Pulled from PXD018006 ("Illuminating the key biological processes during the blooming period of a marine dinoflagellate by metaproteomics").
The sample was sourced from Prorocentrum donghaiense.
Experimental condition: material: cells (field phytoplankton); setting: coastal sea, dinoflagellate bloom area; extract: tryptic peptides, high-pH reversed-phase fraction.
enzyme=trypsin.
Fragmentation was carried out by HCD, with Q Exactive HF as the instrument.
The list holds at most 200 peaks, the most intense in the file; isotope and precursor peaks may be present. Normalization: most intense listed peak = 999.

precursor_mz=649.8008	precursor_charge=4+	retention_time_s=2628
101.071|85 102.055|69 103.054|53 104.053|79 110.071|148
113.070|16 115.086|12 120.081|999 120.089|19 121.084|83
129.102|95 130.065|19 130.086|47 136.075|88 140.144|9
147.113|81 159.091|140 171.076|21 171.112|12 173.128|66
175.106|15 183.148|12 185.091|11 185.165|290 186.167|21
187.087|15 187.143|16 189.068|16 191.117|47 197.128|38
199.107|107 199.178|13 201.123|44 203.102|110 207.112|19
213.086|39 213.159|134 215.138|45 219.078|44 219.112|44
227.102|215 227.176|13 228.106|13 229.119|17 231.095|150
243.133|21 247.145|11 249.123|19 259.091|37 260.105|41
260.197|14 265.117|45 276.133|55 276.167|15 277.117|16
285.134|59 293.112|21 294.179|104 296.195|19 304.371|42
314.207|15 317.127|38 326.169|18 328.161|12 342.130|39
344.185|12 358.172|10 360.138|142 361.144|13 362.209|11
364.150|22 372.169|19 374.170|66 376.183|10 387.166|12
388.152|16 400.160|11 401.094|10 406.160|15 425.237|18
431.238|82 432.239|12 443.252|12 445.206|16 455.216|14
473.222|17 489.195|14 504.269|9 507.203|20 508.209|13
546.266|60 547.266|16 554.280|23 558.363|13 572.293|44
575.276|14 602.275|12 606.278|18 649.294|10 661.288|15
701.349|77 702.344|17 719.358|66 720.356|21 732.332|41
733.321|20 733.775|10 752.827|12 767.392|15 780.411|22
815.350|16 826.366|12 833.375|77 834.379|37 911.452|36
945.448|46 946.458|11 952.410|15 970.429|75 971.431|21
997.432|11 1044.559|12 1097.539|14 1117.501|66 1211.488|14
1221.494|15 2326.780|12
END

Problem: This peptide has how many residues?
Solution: 22 residues in total.

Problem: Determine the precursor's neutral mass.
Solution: 2595.174 Da, from (m/z − 1.00728) × 4.

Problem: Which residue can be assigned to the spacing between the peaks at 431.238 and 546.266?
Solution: Measured gap 115.028 versus residue mass 115.027: a match to aspartate (D).

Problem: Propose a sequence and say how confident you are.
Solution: VLTEEFPEFAGMQFHTADDHFK [confident, 99%]

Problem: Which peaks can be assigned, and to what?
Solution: 101.07 = immonium Q; 102.06 = immonium E; 104.05 = immonium M; 110.07 = immonium H; 120.08 = immonium F; 121.08 = immonium F isotope; 129.10 = y1-H2O; 130.09 = y1-NH3; 147.11 = y1; 185.17 = a2; 186.17 = a2 isotope; 187.14 = internal-LT-CO; 189.07 = internal-GM; 191.12 = internal-FA-CO; 197.13 = internal-LT-H2O; 199.11 = internal-PE-CO; 203.10 = internal-TE-CO; 213.09 = internal-TE-H2O; 213.16 = b2; 215.14 = internal-LT; 219.11 = internal-FA; 227.10 = internal-PE; 228.11 = internal-PE isotope; 231.10 = internal-TE; 249.12 = internal-EF-CO; 259.09 = internal-EE; 260.11 = internal-MQ; 276.13 = internal-QF; 276.17 = y2-H2O; 277.12 = internal-EF; 285.13 = internal-FH; 294.18 = y2; 296.20 = b3-H2O; 314.21 = b3; 317.13 = internal-GMQ; 342.13 = internal-TEE-H2O; 360.14 = internal-TEE; 361.14 = internal-TEE isotope; 374.17 = internal-EFP; 400.16 = internal-DHF; 406.16 = internal-EEF; 425.24 = b4-H2O; 431.24 = y3; 432.24 = y3 isotope; 443.25 = b4; 445.21 = internal-PEFA; 473.22 = internal-LTEE; 507.20 = internal-TEEF; 508.21 = internal-TEEF isotope; 546.27 = y4; 547.27 = y4 isotope; 554.28 = b5-H2O; 572.29 = b5; 661.29 = y5; 701.35 = b6-H2O; 719.36 = b6; 720.36 = b6 isotope; 732.33 = y6; 752.83 = y13^2+; 815.35 = y7-H2O; 826.37 = y14^2+; 833.38 = y7; 834.38 = y7 isotope; 945.45 = b8; 946.46 = b8 isotope; 952.41 = y8-H2O; 970.43 = y8; 971.43 = y8 isotope; 1117.50 = y9

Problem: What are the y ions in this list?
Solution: y1, y2, y3, y4, y5, y6, y7, y8, y9, y13 and y14.

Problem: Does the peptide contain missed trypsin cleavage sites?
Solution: Missed cleavages: none.